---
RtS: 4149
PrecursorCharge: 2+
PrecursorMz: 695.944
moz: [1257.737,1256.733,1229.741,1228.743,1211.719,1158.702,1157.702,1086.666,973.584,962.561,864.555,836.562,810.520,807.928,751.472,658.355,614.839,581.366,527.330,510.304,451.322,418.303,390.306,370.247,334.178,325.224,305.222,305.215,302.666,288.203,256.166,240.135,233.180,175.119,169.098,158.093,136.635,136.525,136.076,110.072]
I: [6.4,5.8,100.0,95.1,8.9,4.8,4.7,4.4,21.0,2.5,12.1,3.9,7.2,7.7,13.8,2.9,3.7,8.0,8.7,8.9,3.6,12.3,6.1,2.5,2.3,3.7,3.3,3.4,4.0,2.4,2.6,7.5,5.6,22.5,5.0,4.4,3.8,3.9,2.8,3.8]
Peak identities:
175.119	y1
973.584	y9
751.472	b4
418.303	b1
864.555	b5
510.304	y5-17
527.330	y5
581.366	b2
240.135	PAA internal
810.520	y8
390.306	a1
158.093	y1-17
836.562	a5
305.215	intact tag
136.076	imm(Y)
256.166	AAL internal
288.203	y2
334.178	YLG internal
Peptide call: [+304.2071]-IYLGLPAALR
Reliability: good
Other candidates: [+304.2071]-LYLGLPAALR (speculative)
PTMs: a TMTpro tag on the N-terminus; Chemical formula: C60[13C]7H112N14[15N]2O15; Explained intensity: 34%; Backbone bonds with an ion: 6 of 9; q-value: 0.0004; Measured neutral mass: 1389.873 Da; Stretches of unproven order: L3-G4, P6-A8

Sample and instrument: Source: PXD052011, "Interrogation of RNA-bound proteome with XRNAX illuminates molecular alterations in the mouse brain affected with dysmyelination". Sampled organism(s): Mus musculus. Sample conditions: material: whole brain. enzyme=trypsin. Spectra were acquired by HCD fragmentation; the instrument was Q Exactive HF-X.